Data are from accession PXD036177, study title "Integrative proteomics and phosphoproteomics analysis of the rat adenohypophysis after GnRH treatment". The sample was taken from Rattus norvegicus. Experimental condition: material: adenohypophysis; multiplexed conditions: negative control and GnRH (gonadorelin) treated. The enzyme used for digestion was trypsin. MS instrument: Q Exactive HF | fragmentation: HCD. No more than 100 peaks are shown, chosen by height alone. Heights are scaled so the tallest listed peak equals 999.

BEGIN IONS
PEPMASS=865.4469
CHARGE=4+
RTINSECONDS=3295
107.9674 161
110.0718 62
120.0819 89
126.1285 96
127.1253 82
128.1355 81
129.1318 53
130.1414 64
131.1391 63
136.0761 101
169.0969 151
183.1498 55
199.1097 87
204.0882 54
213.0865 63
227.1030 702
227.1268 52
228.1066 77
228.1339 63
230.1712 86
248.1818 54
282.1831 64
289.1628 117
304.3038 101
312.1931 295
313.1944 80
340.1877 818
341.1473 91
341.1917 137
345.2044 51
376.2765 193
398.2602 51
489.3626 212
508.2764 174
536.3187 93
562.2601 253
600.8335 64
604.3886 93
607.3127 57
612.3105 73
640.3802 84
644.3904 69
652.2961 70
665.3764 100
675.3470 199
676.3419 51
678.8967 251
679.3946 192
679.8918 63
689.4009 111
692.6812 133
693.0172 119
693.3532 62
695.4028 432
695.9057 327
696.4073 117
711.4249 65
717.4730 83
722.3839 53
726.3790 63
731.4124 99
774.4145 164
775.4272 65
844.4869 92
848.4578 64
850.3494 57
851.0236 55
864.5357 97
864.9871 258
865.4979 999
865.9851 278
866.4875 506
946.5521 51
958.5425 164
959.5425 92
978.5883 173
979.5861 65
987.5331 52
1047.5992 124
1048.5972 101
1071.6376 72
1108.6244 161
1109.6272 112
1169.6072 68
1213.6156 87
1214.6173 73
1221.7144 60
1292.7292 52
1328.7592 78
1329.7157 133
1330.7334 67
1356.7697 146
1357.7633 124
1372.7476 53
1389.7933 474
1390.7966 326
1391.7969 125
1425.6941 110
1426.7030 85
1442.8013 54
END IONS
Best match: [TMT6plex]-SVLDSLNLEEIYNSVQPDPENVVLGTDGGR [99%]
Mods: a TMT 6/10/11-plex tag on the N-terminus | Formula: C146[13C]4H241N38[15N]O54 | Monoisotopic mass: 3457.7416 Da | Backbone bonds with an ion: 14 of 29 | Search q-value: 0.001 | Measured neutral mass: 3457.758 Da | Termini: one end was not made by the enzyme | Order not shown by the fragments: S1-D4, Y12-Q16, P17-D18, P19-E20, N21-V22, G25-D27, G28-R30
Ions assigned: y6 (562.26) | y7 (675.35) | y8 (774.41) | b7 (958.54) | b10 (1329.72) | y3 (289.16) | y14 (1425.69) | imm Y (136.08) | b5 (731.41) | reporter ion (126.13) | b7 isotope (959.54) | b6 (844.49) | y12 (1213.62) | cleaved tag (230.17) | y14 isotope (1426.70) | reporter ion (127.13) | reporter ion (128.14) | y12 isotope (1214.62) | b8 (1071.64) | b4 (644.39) | reporter ion (130.14) | reporter ion (131.14) | y12 2+ (607.31) | b11 (1442.80) | reporter ion (129.13) | y10 (987.53) | b2-H2O (398.26)